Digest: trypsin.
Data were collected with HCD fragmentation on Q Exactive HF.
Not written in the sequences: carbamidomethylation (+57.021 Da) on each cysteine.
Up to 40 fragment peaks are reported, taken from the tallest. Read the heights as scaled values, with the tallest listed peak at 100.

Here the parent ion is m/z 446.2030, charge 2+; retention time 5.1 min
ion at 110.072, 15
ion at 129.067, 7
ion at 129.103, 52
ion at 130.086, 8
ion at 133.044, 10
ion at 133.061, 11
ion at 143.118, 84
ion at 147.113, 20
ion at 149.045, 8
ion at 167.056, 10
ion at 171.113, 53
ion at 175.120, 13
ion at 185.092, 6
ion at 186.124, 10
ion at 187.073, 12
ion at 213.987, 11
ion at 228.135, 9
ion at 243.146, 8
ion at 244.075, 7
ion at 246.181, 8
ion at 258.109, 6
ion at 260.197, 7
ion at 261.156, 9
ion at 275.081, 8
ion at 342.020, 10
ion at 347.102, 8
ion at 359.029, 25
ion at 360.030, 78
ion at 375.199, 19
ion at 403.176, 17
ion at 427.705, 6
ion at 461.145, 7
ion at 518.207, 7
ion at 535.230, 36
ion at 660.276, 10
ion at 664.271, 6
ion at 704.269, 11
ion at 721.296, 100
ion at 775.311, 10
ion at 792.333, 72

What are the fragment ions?
133.061: y1+ +N
261.156: y2+ +K
375.199: y4+ +GG
535.230: y5+ +C
664.271: y6+ +E
721.296: y7+ +G
792.333: y8+ +A
171.113: b2+ +VA
228.135: b3+ +G
243.146: y2-H2O+
518.207: y5-NH3+
704.269: y7-NH3+
775.311: y8-NH3+
143.118: a2+
129.067: internal AG
186.124: internal GK
187.073: internal GE
258.109: internal AGE
275.081: internal CGG
347.102: internal GEC
403.176: internal CGGK
133.044: imm. C(cam)

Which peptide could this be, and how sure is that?
VAGECGGKN (confident)